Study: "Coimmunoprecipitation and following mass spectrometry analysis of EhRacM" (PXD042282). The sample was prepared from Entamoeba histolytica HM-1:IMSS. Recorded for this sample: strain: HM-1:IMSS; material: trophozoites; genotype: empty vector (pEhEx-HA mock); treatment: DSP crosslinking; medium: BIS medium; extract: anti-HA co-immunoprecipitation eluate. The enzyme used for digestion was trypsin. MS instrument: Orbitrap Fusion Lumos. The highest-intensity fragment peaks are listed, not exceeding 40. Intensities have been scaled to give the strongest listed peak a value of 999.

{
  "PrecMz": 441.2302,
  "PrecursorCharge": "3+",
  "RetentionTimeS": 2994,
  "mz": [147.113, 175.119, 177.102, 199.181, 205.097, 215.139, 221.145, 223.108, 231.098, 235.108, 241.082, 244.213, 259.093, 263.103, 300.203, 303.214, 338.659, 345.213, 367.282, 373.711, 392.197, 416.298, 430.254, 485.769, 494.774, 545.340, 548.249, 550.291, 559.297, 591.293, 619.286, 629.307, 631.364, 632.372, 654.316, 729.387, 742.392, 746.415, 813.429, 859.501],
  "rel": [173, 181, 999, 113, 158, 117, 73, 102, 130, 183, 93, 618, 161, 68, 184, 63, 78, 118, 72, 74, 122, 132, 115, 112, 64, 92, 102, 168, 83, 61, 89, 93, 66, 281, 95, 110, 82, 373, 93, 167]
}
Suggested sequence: GFEELNSELKR (very strong)
Calculated monoisotopic mass: 1320.6674 Da | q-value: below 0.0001 | Source protein: proton-translocating NAD(P)(+) transhydrogenase (EHI_055400, B1N4I3) | Position in protein: 533-543 | Residues the ladder does not order: G1-F2
Marked peaks: y1 175.12 | y2 303.21 | y3 416.30 | y4 545.34 | y5 632.37 | y6 746.42 | y6++ 373.71 | y7 859.50 | y7++ 430.25 | y8++ 494.77 | y9++ 559.30 | b2 205.10 | y6-NH3 729.39 | y8-H2O++ 485.77 | y9-H2O++ 550.29 | a2 177.10 | EE-CO internal 231.10 | EE-H2O internal 241.08 | EE internal 259.09